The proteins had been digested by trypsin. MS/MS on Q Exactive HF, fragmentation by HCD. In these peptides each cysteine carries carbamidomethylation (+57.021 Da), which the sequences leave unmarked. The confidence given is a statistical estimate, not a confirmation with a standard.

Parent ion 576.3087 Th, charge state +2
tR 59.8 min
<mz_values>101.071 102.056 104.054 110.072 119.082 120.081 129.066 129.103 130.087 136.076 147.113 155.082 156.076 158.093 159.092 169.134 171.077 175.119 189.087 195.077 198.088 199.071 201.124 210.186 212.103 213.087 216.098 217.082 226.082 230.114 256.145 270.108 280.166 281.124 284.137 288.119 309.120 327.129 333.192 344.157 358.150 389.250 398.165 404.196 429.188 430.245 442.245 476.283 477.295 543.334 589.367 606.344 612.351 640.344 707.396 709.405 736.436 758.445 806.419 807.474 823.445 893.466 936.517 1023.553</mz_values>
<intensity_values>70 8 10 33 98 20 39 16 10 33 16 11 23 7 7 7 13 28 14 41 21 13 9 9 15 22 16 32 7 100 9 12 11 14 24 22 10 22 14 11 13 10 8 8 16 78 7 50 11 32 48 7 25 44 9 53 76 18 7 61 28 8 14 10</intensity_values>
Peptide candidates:
* GASEAFISTLR, 99%
Molecular formula: C50H82N14O17
Calculated mass: 1150.5982 Da
Explained intensity: 35%
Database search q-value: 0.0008
Labelled peaks: 101.071 a2, 102.056 imm. E, 120.081 imm. F, 129.066 b2, 158.093 y1-NH3, 175.119 y1, 198.088 b3-H2O, 216.098 b3, 270.108 internal ASE-H2O, 288.119 internal ASE, 327.129 b4-H2O, 389.250 y3, 398.165 b5-H2O, 476.283 y4, 589.367 y5, 736.436 y6, 807.474 y7, 936.517 y8, 1023.553 y9